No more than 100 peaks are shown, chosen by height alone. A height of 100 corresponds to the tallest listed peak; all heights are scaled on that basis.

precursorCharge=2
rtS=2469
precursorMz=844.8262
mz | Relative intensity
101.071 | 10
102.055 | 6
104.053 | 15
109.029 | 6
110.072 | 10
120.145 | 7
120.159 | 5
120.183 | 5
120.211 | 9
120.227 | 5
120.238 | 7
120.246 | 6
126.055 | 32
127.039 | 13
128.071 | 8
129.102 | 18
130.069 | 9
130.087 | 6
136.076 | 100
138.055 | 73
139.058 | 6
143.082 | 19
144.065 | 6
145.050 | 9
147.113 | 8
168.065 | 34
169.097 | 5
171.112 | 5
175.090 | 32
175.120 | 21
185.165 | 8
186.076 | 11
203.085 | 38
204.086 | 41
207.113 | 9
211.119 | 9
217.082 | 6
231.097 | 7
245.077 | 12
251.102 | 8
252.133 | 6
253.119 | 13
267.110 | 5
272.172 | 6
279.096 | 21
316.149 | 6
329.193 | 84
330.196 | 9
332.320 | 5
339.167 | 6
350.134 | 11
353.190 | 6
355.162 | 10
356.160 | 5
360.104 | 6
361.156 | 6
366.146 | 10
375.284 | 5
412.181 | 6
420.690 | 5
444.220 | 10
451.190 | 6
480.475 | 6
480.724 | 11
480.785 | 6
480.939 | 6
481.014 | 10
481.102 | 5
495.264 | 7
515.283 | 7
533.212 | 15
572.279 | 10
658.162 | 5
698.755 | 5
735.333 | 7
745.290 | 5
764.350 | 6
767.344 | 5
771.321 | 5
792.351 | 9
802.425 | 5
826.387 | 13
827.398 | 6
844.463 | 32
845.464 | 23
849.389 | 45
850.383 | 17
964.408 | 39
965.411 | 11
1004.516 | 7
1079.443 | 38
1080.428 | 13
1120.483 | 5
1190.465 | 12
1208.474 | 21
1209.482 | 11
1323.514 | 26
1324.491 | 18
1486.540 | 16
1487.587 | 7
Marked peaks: Imm-Y = 136.076; y3 = 329.193; y8 = 849.389; y9 = 964.408; b2 = 203.085; y10 = 1079.443; a2 = 175.090; y12 = 1323.514; internal YD = 279.096; y11 = 1208.474; y1 = 175.120; Imm-M = 104.053; y11-H2O = 1190.465; internal DE = 245.077; y11 13C = 1209.482; y9 13C = 965.411; internal AYD = 350.134; y4 = 444.220; y5 = 572.279; b3 = 366.146; Imm-Q = 101.071; y3 13C = 330.196; y7 = 792.351; internal YD-CO = 251.102; y6 = 735.333; y2 = 272.172; internal DED = 360.104; internal DE-CO = 217.082; Imm-E = 102.055
Potential peptides:
- MAYDEDDGGYQDGPR (99%)
Modified residues: none
Elemental formula: C69H97N19O29S
Precursor mass error: -2.5 ppm
Share of listed intensity explained: 46%
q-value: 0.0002
Protein match: DnaJ-like-2, isoform A (Droj2, Q9VFV9)

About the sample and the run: Material from Drosophila melanogaster was analysed. The peptides come from proteins digested with trypsin. Instrument used: Q Exactive. Fragmentation used: HCD.